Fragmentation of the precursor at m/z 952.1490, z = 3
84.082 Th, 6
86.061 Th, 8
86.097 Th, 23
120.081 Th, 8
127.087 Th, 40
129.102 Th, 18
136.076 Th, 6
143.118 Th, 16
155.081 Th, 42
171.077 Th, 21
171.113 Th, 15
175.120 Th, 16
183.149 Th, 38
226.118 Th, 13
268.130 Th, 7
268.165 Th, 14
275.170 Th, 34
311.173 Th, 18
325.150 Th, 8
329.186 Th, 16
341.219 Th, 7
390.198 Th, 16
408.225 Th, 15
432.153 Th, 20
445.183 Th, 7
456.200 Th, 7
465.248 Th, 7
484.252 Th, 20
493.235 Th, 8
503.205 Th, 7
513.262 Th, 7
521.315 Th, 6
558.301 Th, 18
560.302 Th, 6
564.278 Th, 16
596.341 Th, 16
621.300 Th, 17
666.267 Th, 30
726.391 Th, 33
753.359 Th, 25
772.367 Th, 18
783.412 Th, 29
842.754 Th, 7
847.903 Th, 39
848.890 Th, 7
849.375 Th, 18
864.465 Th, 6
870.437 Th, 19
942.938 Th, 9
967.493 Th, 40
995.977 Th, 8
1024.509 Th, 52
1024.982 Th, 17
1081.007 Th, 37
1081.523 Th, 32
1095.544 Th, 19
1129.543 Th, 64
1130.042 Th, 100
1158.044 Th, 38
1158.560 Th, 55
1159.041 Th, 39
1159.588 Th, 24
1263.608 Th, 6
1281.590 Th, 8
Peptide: GITGPIGPPGPAGAPGDKGETGPSGPAGPTGAR at M+3
Assignment confidence: tentative, 45%
Next best: GLTGPIGPPGPAGAPGDKGETGPSGPAGPTGAR at M+3 (tentative, 45%)
Neutral mass: 2853.425 Da (M+3 peak)
Peak annotations under the best match:
  1024.509 y12
  967.493 y11
  726.391 y8
  783.412 y9
  86.097 imm L/I
  484.252 y11 2+
  870.437 y10
  558.301 y6
  311.173 b4-H2O
  175.120 y1
  143.118 a2
  596.341 b7
  329.186 b4
  171.113 b2
  408.225 b5-H2O
  268.165 int(GPI)
  226.118 int(GPA)
  521.315 b6-H2O
  84.082 imm K-NH3

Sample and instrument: The study tests a low-invasive bone sampling method using dermatological skin tape-discs, compared with bag, eraser, swab, buffer and destructive sampling, for collagen-based taxonomic identification of archaeological and paleontological bones. Bone micro-powder is digested and analysed by MALDI FTICR MS and LC-MS/MS. Sample details: material: bone. The digesting enzyme was trypsin. Source instrument: Q Exactive Plus.